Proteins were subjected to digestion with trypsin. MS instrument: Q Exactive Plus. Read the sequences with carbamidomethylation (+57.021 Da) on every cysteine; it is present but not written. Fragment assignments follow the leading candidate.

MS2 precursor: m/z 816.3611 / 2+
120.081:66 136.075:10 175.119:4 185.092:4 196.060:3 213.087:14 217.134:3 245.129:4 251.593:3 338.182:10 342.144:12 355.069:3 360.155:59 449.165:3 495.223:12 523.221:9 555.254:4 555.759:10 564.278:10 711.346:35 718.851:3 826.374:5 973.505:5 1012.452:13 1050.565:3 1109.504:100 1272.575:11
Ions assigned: imm F 120.081; imm Y 136.075; y1 175.119; a2 185.092; b2 213.087; internal-PF-28 217.134; internal-PF 245.129; y2 338.182; b3-18 342.144; b3 360.155; a4 495.223; b4 523.221; y8^2+ 555.254; y4 564.278; y5 711.346; y6 826.374; y7 1012.452; y8 1109.504; y9 1272.575
Possible sequences: {"DPFYPWDFPEYR": "very strong"}
Molecular formula: C81H98N16O21
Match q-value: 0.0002